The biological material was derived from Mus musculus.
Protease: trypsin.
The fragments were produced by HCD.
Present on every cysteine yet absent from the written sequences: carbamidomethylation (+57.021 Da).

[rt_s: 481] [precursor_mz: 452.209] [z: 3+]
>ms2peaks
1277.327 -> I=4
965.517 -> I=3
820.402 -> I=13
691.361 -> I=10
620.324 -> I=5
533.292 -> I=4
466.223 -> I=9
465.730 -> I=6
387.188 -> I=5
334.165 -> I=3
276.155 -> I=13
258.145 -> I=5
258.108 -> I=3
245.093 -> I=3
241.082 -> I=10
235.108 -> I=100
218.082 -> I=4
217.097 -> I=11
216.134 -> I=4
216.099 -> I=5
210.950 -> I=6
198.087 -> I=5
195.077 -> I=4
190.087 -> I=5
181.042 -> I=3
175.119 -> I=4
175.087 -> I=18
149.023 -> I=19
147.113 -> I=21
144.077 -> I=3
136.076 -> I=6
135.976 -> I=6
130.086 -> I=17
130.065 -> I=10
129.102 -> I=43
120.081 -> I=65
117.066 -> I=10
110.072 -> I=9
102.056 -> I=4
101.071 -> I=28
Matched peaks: y1 +K = 147.113 | y2 +E = 276.155 | y4 +KE = 533.292 | y5 +S = 620.324 | y6 +A = 691.361 | y7 +E = 820.402 | y1-H2O = 129.102 | y1-NH3 = 130.086 | y2-H2O = 258.145 | y3-H2O = 387.188 | y8-H2O++ = 465.730 | y8-NH3++ = 466.223 | b2-H2O = 245.093 | a2 = 235.108 | int(SQ-H2O) = 198.087 | int(SQ) = 216.099 | int(SK) = 216.134 | int(QE) = 258.108 | immonium Q = 101.071 | immonium E = 102.056 | immonium F = 120.081
Matches:
  DFGSQEASKEEK, probability 0.99
Modified residues: none
Bond coverage: 6 of 11
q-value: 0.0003
Taxon: Mus musculus
Neutral mass: 1353.605 Da